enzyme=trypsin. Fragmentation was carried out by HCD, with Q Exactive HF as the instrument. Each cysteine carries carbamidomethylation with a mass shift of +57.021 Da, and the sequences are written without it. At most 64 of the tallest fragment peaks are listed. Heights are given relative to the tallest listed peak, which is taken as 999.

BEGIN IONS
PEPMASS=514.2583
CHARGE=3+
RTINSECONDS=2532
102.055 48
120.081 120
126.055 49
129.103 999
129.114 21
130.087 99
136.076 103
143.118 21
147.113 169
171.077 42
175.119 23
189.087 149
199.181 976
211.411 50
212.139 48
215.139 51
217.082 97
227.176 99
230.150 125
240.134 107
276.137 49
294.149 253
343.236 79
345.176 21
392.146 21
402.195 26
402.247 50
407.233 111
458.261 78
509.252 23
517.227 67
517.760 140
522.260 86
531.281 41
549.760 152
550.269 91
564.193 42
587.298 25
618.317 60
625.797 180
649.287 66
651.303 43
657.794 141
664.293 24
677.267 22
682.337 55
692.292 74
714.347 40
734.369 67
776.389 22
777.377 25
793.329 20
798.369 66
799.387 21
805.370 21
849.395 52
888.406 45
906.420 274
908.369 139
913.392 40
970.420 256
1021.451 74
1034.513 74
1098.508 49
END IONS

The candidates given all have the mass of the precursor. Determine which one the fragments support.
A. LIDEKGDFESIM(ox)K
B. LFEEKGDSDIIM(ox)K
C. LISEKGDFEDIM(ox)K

LISEKGDFEDIM(ox)K (C). Count of matched b and y ions: 6 for A, 6 for B and 13 for C.

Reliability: very strong, 99%
Matched peaks:
- E immonium, 102.055
- F immonium, 120.081
- y_1-H2O, 129.103
- y_1-NH3, 130.087
- y_1, 147.113
- int SE-CO, 189.087
- a_2, 199.181
- int SE, 217.082
- b_2, 227.176
- y_2-CH4SO, 230.150
- y_2-H2O, 276.137
- y_2, 294.149
- y_3-CH4SO, 343.236
- int SEK, 345.176
- int DFE, 392.146
- y_3, 407.233
- y_4-CH4SO, 458.261
- y_9-CH4SO²⁺, 517.760
- y_4, 522.260
- y_9²⁺, 549.760
- y_11-CH4SO²⁺, 625.797
- y_11-NH3²⁺, 649.287
- y_5, 651.303
- y_11²⁺, 657.794
- y_12-CH4SO²⁺, 682.337
- y_12²⁺, 714.347
- y_6-CH4SO, 734.369
- y_6, 798.369
- y_7-CH4SO, 849.395
- y_8-CH4SO, 906.420
- y_7, 913.392
- y_8, 970.420
- y_9-CH4SO, 1034.513
- y_9, 1098.508